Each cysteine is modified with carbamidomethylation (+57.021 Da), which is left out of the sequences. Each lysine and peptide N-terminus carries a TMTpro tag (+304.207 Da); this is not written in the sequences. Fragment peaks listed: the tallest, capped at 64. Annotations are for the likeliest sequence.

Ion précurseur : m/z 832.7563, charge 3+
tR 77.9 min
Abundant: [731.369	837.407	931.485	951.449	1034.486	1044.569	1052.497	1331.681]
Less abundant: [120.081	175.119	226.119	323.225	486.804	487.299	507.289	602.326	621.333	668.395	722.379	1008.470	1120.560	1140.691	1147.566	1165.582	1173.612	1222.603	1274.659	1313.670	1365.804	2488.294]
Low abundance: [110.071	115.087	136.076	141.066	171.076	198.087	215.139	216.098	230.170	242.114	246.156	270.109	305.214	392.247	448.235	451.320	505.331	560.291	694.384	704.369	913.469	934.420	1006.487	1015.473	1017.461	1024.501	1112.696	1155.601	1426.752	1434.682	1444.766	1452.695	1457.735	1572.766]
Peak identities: 175.12 (y1) | 246.16 (y2) | 487.30 (y4) | 602.33 (y5) | 731.37 (y6) | 931.49 (y8) | 1044.57 (y9) | 1173.61 (y10) | 1274.66 (y11) | 1331.68 (y12) | 1444.77 (y13) | 507.29 (b1) | 621.33 (b2) | 722.38 (b3) | 837.41 (b4) | 951.45 (b5) | 1052.50 (b6) | 1165.58 (b7) | 1222.60 (b8) | 1452.70 (b10) | 913.47 (y8-18) | 1155.60 (y10-18) | 1313.67 (y12-18) | 1426.75 (y13-18) | 704.37 (b3-18) | 934.42 (b5-17) | 1034.49 (b6-18) | 1147.57 (b7-18) | 1434.68 (b10-18) | 694.38 (a3) | 1024.50 (a6) | 198.09 (internal NT-18) | 215.14 (internal TL) | 216.10 (internal NT) | 305.21 (whole tag)
Proposed peptide: W[Oxidation]NTDNTLGTEITVEDQLAR
Est. probability: 90%
PTMs: oxidation on W1
Formula: C100[13C]7H171N27[15N]2O39
Calculated monoisotopic mass: 2495.2465 Da
Explained intensity: 75%
Backbone bonds with an ion: 16 of 18
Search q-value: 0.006
Protein's organism: Rattus norvegicus
Neutral mass: 2495.247 Da
Order taken from the database: T12-V13, Q16-L17

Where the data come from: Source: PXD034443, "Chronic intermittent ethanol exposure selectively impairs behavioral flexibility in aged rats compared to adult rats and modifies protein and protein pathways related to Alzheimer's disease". The sample analysed here came from Rattus norvegicus. Conditions of this sample: material: hippocampus; time: aged (70 weeks old at start); tmt mix: ethanol gavage and water gavage rats; fraction: 15. The protein sample was treated with trypsin for digestion. For these measurements the instrument was Q Exactive HF.